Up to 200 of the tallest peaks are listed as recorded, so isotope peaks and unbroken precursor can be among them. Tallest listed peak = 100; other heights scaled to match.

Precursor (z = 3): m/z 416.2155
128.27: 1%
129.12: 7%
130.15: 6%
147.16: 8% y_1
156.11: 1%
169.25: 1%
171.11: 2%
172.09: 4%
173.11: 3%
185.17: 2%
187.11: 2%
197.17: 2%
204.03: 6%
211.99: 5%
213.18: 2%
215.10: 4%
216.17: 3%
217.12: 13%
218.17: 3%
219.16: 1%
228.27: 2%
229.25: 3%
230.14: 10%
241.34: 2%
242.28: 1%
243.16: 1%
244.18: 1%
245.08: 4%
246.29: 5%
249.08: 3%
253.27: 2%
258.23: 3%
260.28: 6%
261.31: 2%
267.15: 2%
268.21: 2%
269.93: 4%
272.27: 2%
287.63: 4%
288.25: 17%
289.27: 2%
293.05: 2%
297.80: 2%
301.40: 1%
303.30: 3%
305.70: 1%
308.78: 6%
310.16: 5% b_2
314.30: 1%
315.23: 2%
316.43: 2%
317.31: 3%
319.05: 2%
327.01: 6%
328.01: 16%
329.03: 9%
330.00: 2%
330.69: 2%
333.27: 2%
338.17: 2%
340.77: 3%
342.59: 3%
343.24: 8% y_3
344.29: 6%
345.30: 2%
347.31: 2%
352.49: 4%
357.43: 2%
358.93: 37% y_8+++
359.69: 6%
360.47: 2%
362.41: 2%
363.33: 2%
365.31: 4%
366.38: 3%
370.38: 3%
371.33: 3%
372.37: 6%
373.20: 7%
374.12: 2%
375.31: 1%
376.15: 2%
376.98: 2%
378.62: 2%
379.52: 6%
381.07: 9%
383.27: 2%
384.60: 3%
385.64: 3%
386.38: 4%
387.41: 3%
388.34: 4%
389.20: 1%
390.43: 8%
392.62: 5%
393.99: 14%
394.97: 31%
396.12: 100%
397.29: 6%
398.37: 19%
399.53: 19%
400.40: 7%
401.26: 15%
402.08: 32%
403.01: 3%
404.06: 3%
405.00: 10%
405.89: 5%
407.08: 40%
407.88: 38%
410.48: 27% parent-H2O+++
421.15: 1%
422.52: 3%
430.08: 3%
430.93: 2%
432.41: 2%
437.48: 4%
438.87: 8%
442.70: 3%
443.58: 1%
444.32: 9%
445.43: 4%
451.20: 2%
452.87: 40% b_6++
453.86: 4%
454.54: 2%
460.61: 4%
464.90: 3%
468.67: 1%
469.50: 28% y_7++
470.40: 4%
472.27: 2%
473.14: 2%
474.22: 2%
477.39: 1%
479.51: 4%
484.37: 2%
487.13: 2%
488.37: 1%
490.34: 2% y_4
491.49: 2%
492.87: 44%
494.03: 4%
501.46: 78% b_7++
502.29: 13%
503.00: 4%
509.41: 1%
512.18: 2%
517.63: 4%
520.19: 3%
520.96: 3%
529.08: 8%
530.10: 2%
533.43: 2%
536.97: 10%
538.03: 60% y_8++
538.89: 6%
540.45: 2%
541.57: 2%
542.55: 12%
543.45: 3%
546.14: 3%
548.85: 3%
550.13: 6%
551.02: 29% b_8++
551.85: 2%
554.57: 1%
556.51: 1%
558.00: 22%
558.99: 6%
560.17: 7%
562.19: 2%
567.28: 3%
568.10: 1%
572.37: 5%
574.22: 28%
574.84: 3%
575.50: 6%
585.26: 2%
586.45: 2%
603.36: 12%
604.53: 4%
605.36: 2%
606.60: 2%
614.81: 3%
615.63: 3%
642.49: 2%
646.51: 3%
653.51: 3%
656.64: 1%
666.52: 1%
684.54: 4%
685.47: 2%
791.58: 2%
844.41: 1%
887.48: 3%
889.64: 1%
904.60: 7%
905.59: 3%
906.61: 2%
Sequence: [+43.0058]-EHQRYFPVK (about even)

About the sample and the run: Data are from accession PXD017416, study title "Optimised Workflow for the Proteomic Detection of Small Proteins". The sample comes from Bacillus subtilis subsp. subtilis str. 168. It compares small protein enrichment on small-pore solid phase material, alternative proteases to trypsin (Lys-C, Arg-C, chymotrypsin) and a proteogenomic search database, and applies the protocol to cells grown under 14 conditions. Experimental condition: strain: 168 trp+; material: cells; extract: Lys-C digest; method: LTQ Orbitrap Elite, CID. The protease here was trypsin. Ions fragmented via CID. MS2 resolution: low (0.5 m/z tolerance).